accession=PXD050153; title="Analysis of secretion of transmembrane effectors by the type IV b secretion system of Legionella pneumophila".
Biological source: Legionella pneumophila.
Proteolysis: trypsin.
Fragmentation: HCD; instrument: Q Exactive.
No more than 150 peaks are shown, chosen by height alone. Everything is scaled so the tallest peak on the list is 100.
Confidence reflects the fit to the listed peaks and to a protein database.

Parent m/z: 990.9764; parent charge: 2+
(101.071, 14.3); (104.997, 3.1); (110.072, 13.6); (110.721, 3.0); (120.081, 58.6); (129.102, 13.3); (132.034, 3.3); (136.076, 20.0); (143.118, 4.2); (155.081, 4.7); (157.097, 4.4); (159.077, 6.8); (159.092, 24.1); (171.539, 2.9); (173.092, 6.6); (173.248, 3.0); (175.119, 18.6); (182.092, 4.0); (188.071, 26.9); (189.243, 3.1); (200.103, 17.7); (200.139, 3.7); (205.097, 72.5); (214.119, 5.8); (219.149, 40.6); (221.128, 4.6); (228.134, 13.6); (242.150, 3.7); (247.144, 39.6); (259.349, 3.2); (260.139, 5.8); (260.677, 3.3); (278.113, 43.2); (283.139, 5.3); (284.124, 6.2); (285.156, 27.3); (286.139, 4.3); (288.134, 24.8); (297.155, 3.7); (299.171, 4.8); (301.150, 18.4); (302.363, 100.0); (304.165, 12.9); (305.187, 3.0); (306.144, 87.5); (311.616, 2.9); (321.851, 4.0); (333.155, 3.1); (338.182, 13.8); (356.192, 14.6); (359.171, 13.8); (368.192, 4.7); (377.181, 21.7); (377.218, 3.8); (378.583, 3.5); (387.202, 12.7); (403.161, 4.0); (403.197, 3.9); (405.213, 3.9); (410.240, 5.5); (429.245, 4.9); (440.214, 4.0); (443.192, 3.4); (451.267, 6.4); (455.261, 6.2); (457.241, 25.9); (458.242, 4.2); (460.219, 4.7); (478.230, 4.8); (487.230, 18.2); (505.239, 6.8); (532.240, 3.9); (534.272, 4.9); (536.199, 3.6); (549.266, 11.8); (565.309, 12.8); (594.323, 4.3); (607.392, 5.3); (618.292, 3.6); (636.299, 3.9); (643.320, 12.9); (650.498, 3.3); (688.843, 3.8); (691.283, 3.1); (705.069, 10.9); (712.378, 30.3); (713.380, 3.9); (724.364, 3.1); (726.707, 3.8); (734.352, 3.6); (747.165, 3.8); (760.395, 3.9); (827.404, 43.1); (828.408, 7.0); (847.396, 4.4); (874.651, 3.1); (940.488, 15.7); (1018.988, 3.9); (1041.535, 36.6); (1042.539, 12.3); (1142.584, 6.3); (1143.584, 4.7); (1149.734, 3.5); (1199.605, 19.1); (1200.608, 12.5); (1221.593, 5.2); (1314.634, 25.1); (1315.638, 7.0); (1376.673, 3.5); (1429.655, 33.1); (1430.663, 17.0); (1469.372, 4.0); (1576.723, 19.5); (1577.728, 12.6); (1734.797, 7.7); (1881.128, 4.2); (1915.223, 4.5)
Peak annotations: [(306.144, "int. FGT"), (120.081, "imm(F)"), (827.404, "y6"), (219.149, "a2"), (247.144, "b2"), (1041.535, "y8"), (1429.655, "y12"), (712.378, "y5"), (1314.634, "y11"), (288.134, "int. FGT-18"), (136.076, "imm(Y)"), (1576.723, "y13"), (1199.605, "y10"), (175.119, "y1"), (1430.663, "y12+i"), (940.488, "y7"), (338.182, "y2"), (304.165, "b3"), (565.309, "y4"), (387.202, "b4-18"), (1577.728, "y13+i"), (1200.608, "y10+i"), (1042.539, "y8+i"), (1734.797, "y15"), (828.408, "y6+i"), (1315.638, "y11+i"), (451.267, "y3"), (1142.584, "y9"), (534.272, "b5-18"), (1143.584, "y9+i"), (713.380, "y5+i"), (405.213, "b4"), (377.218, "a4")]
Proposed sequence: VFGTFDDGTTIDFNIYR
Chance of being right: 99%
Modifications: none
Calculated mass: 1979.9265 Da
Explained intensity: 46%
Bonds covered: 15 of 16
Source protein: VirK protein (C3928_04335, A0A0C9PG21)
Taxon: Legionella pneumophila